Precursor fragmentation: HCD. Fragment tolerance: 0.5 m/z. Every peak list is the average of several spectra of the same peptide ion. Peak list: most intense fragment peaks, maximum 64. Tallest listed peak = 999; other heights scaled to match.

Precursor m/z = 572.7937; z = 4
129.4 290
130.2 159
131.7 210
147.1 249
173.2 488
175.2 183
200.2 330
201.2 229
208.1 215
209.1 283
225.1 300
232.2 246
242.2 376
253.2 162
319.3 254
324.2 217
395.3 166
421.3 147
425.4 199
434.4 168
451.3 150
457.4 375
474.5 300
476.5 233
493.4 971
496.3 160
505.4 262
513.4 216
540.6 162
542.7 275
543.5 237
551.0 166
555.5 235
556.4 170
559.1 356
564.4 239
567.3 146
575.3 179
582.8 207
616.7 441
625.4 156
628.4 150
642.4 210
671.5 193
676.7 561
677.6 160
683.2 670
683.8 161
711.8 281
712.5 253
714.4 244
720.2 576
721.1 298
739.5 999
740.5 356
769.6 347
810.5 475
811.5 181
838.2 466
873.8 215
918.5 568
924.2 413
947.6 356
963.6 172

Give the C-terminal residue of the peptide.
K, that is, lysine.

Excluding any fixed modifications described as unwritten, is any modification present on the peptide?
No, nothing to report.

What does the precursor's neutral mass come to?
2287.146 Da, from (m/z − 1.00728) × 4.

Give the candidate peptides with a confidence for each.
{"LQTVTAHDAPGIHHAPHADTAK": "99%"}

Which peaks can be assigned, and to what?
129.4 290 unassigned
130.2 159 unassigned
131.7 210 unassigned
147.1 249 y1
173.2 488 unassigned
175.2 183 unassigned
200.2 330 y2-H2O
201.2 229 unassigned
208.1 215 unassigned
209.1 283 unassigned
225.1 300 unassigned
232.2 246 unassigned
242.2 376 b2
253.2 162 y5(2+)
319.3 254 y3
324.2 217 unassigned
395.3 166 unassigned
421.3 147 unassigned
425.4 199 unassigned
434.4 168 y4
451.3 150 unassigned
457.4 375 unassigned
474.5 300 y9(2+)
476.5 233 unassigned
493.4 971 unassigned
496.3 160 unassigned
505.4 262 y5
513.4 216 unassigned
540.6 162 unassigned
542.7 275 unassigned
543.5 237 unassigned
551.0 166 unassigned
555.5 235 unassigned
556.4 170 unassigned
559.1 356 y16(3+)
564.4 239 unassigned
567.3 146 unassigned
575.3 179 unassigned
582.8 207 unassigned
616.7 441 y18(3+)
625.4 156 y6-NH3
628.4 150 unassigned
642.4 210 y6
671.5 193 b13(2+)
676.7 561 y13(2+)
677.6 160 unassigned
683.2 670 y20(3+)
683.8 161 unassigned
711.8 281 y14(2+)
712.5 253 unassigned
714.4 244 unassigned
720.2 576 unassigned
721.1 298 unassigned
739.5 999 y7
740.5 356 y7 isotope
769.6 347 y15(2+)
810.5 475 y8
811.5 181 y8 isotope
838.2 466 y16(2+)
873.8 215 y17(2+)
918.5 568 unassigned
924.2 413 y18(2+)
947.6 356 y9
963.6 172 unassigned